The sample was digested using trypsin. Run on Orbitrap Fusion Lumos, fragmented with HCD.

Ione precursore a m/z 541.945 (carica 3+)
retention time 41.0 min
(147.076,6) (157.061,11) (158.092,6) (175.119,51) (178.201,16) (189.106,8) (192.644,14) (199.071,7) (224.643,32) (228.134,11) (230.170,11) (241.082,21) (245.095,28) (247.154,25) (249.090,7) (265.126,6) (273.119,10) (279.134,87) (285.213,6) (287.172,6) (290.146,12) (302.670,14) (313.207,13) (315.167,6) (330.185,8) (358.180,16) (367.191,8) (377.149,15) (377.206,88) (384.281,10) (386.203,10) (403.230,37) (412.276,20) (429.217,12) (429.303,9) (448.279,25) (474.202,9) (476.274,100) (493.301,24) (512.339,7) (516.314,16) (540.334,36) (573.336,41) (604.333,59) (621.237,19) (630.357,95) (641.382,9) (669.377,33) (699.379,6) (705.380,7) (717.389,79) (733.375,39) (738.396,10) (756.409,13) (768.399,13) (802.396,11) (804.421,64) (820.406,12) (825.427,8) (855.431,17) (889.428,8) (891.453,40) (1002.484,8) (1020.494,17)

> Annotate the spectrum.
175.119 (y1), 290.146 (y2), 403.230 (y3), 516.314 (y4), 573.336 (y5), 287.172 (y5++), 630.357 (y6), 717.389 (y7), 804.421 (y8), 891.453 (y9), 1020.494 (y10), 377.206 (b1), 476.274 (b2), 604.333 (b3), 733.375 (b4), 820.406 (b5), 158.092 (y1-NH3), 273.119 (y2-NH3), 386.203 (y3-NH3), 699.379 (y7-H2O), 1002.484 (y10-H2O), 412.276 (b2-CH4SO), 540.334 (b3-CH4SO), 669.377 (b4-CH4SO), 756.409 (b5-CH4SO), 802.396 (b5-H2O), 889.428 (b6-H2O), 448.279 (a2), 705.380 (a4), 228.134 (internal-VQ), 315.167 (internal-SGGL), 230.170 (whole tag)

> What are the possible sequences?
(+229.16)-M(+15.99)VQESSSGGLLDR (prob. 99%)

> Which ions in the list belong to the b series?
b1, b2, b3, b4 and b5.